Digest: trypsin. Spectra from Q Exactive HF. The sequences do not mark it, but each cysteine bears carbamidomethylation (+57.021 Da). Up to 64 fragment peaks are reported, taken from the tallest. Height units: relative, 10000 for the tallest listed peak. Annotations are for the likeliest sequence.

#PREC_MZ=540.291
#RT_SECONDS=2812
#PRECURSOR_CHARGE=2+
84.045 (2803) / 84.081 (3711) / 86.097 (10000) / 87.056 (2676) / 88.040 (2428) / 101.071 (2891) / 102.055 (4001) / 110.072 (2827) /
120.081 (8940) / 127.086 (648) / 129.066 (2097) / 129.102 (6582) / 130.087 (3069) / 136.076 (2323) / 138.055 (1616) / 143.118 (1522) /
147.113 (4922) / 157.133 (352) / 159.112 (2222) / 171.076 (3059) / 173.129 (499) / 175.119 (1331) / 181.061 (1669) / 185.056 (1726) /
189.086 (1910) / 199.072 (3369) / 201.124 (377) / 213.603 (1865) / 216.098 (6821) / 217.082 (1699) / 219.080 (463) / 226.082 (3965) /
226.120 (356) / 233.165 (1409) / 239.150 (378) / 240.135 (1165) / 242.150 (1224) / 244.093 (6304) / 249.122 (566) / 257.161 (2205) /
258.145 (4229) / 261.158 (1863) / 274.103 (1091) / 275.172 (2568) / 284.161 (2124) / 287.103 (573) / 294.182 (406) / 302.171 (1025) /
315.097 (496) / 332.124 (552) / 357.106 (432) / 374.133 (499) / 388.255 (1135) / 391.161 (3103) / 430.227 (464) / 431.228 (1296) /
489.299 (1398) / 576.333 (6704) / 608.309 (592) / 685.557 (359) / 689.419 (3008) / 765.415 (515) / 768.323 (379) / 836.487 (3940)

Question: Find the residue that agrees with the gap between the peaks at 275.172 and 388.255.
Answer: The gap comes to 113.083. The residue that fits is leucine or isoleucine (L/I), residue mass 113.084.

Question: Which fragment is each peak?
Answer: 147.11 (y1 +K) | 275.17 (y2 +Q) | 388.26 (y3 +I) | 489.30 (y4 +T) | 576.33 (y5 +S) | 689.42 (y6 +I) | 836.49 (y7 +F) | 244.09 (b2 +NE) | 391.16 (b3 +F) | 129.10 (y1-H2O) | 130.09 (y1-NH3) | 257.16 (y2-H2O) | 258.15 (y2-NH3) | 226.08 (b2-H2O) | 374.13 (b3-NH3) | 87.06 (a1) | 216.10 (a2) | 171.08 (internal ST-H2O) | 173.13 (internal IS-CO) | 189.09 (internal ST) | 201.12 (internal IS) | 233.17 (internal FI-CO) | 242.15 (internal IQ) | 261.16 (internal FI) | 284.16 (internal IST-H2O) | 302.17 (internal IST) | 430.23 (internal STIQ) | 84.05 (immonium E-H2O) | 84.08 (immonium K-NH3) | 86.10 (immonium L/I) | 101.07 (immonium Q) | 102.06 (immonium E) | 120.08 (immonium F)

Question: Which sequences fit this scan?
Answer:
1. NEFISTIQK: high

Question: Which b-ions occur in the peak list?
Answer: b2 and b3.

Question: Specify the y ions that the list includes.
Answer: y1, y2, y3, y4, y5, y6 and y7.